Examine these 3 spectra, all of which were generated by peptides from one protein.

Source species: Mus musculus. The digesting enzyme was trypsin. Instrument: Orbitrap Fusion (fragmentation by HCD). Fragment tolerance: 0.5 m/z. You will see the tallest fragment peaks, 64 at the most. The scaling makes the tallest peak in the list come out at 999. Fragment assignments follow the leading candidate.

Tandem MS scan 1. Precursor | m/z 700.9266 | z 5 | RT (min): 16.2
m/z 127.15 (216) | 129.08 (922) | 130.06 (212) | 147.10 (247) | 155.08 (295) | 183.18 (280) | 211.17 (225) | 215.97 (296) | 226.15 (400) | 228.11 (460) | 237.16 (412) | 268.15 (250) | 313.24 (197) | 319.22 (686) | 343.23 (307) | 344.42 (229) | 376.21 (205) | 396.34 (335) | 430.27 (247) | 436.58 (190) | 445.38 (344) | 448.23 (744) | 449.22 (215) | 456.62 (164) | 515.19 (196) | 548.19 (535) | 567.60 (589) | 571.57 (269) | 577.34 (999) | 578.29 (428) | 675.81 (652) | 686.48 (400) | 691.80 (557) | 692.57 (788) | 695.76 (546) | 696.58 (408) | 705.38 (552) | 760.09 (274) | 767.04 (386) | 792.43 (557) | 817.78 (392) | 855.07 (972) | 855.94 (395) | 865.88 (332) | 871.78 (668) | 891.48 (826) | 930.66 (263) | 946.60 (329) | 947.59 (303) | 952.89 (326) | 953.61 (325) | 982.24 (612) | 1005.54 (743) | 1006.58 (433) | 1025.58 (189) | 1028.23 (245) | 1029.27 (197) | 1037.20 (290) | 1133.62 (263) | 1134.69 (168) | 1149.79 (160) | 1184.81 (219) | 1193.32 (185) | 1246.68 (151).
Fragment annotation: y3 (319.22); y4 (448.23); y5 (577.34); y6 (705.38); y7 (792.43); y8²⁺ (445.38); y9 (946.60); y13²⁺ (686.48); y17²⁺ (891.48); y20²⁺ (1037.20); y20³⁺ (691.80); y22²⁺ (1149.79); y22³⁺ (767.04); y26³⁺ (952.89); b2 (228.11); b3 (343.23); b4 (430.27); b24³⁺ (871.78); y20-H2O²⁺ (1028.23); b2-NH3 (211.17); y4 isotope (449.22); y5 isotope (578.29)
Shortlist:
1) LNDSQSWNEEPKPGHSSVHPQSLGPSQEEGSR, probability 99%

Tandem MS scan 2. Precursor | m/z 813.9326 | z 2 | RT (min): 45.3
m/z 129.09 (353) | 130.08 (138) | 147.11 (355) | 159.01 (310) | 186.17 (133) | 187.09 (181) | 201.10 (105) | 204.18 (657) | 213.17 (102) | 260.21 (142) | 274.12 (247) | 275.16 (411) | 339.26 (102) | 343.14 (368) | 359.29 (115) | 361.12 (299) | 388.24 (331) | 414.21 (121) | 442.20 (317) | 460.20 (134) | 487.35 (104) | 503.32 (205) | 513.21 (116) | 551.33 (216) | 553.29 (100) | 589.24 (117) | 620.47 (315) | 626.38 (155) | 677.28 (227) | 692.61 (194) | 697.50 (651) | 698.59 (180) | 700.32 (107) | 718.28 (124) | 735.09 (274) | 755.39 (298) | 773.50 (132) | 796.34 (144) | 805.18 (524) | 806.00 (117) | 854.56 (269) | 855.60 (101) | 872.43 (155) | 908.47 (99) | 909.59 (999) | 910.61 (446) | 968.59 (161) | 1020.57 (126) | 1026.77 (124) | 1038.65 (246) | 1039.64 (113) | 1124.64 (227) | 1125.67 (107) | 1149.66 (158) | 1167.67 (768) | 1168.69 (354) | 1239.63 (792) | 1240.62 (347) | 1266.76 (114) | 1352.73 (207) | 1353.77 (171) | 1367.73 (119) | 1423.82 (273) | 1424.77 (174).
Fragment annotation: y1 (147.11); y2 (260.21); y3 (359.29); y4 (487.35); y6 (697.50); y8 (909.59); y9 (1038.65); y10 (1167.67); y11 (1266.76); y12 (1353.77); y13²⁺ (735.09); b2 (159.01); b3 (274.12); b4 (361.12); b5 (460.20); b6 (589.24); b7 (718.28); b13 (1367.73); y1-H2O (129.09); y9-H2O (1020.57); y10-H2O (1149.66); b4-H2O (343.14); b5-H2O (442.20); b7-H2O (700.32); prec-H2O²⁺ (805.18); y6 isotope (698.59); y8 isotope (910.61); y9 isotope (1039.64); y10 isotope (1168.69)
Shortlist:
1) SADSVEEPDPLKVIK, probability 99%

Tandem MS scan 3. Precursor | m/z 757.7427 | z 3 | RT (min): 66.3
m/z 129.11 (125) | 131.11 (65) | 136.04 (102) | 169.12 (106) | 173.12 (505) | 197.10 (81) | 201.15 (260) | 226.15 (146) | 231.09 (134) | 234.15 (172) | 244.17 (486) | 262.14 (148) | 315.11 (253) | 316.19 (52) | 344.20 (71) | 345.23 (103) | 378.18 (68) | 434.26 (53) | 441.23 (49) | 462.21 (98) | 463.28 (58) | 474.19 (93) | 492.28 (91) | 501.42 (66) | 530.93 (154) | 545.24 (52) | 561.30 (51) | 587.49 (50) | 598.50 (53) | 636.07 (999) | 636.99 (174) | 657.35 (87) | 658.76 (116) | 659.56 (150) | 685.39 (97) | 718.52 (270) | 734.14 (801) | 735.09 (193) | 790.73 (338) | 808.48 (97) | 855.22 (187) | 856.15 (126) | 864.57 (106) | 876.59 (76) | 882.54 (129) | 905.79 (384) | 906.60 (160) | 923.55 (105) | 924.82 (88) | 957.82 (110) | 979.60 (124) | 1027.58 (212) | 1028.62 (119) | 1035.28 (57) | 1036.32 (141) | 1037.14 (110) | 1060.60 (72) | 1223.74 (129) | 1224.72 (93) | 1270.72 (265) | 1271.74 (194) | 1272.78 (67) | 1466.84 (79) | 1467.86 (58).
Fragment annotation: y2 (244.17); y5 (501.42); y8 (808.48); y9 (923.55); y10 (1060.60); y10²⁺ (530.93); y11²⁺ (587.49); y12 (1270.72); y12²⁺ (636.07); y13²⁺ (685.39); y14 (1466.84); y14²⁺ (734.14); y15²⁺ (790.73); y16²⁺ (855.22); y17²⁺ (905.79); y19²⁺ (1036.32); b2 (201.15); b3 (315.11); b4 (462.21); y1-H2O (129.11); y2-H2O (226.15); b5-H2O (545.24); a2 (173.12); a4 (434.26); y12 isotope (1271.74); y14 isotope (1467.86)
Shortlist:
1) SLNFTEIPVPLHDGHITGVPK, probability 99%

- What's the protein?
  Junctional cadherin 5-associated protein (Jcad, Q5DTX6).

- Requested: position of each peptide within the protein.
  SLNFTEIPVPLHDGHITGVPK (235-255), LNDSQSWNEEPKPGHSSVHPQSLGPSQEEGSR (893-924), SADSVEEPDPLKVIK (1245-1259).

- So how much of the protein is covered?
  A total of 68 of 1320 residues (5%).